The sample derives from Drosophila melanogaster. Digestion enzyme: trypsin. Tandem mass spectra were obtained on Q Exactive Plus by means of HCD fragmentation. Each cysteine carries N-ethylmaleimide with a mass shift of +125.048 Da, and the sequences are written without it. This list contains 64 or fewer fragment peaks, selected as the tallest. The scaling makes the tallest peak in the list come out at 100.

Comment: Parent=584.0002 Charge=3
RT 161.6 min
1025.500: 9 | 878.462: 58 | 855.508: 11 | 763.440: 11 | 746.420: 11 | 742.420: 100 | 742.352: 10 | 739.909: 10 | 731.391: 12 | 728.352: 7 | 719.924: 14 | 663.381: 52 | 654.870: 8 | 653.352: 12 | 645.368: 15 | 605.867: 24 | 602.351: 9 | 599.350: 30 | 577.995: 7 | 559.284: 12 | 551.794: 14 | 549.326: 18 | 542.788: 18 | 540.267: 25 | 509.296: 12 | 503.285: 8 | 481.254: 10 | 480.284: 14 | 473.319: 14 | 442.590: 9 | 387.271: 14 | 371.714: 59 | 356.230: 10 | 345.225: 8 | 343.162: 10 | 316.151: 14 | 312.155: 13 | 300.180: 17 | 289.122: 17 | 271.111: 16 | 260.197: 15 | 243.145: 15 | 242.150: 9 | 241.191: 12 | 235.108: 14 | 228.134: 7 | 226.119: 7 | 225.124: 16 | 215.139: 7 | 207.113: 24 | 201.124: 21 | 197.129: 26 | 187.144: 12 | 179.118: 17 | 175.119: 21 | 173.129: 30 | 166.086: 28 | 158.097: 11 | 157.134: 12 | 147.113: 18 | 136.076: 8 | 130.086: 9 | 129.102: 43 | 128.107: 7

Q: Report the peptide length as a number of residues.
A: Its length is 16 residues.

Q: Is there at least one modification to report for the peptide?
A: Reportable modification: yes; cyclisation to pyroglutamate on the N-terminus.

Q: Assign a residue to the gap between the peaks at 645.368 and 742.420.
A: Observed 97.052, residue mass 97.053, matched to proline (P).

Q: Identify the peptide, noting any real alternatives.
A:
1. [-17.0265]-QLSLDINKLPGDKLGR - 99%

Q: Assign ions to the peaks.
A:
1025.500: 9 none | 878.462: 58 b8-NH3 | 855.508: 11 y8 | 763.440: 11 y14++ | 746.420: 11 none | 742.420: 100 y7 | 742.352: 10 none | 739.909: 10 none | 731.391: 12 none | 728.352: 7 none | 719.924: 14 y13++ | 663.381: 52 y12++ | 654.870: 8 y12-NH3++ | 653.352: 12 b6 | 645.368: 15 y6 | 605.867: 24 y11++ | 602.351: 9 none | 599.350: 30 none | 577.995: 7 p-H2O+++ | 559.284: 12 none | 551.794: 14 none | 549.326: 18 y10++ | 542.788: 18 none | 540.267: 25 b5 | 509.296: 12 y14+++ | 503.285: 8 none | 481.254: 10 none | 480.284: 14 y13+++ | 473.319: 14 y4 | 442.590: 9 none | 387.271: 14 none | 371.714: 59 y7++ | 356.230: 10 INK internal | 345.225: 8 y3 | 343.162: 10 DIN internal | 316.151: 14 SLD internal | 312.155: 13 b3 | 300.180: 17 none | 289.122: 17 none | 271.111: 16 none | 260.197: 15 none | 243.145: 15 NK internal | 242.150: 9 none | 241.191: 12 none | 235.108: 14 none | 228.134: 7 IN internal | 226.119: 7 none | 225.124: 16 b2 | 215.139: 7 none | 207.113: 24 b2-H2O | 201.124: 21 LS internal | 197.129: 26 a2 | 187.144: 12 none | 179.118: 17 none | 175.119: 21 y1 | 173.129: 30 LS-CO internal | 166.086: 28 none | 158.097: 11 none | 157.134: 12 none | 147.113: 18 none | 136.076: 8 none | 130.086: 9 none | 129.102: 43 none | 128.107: 7 none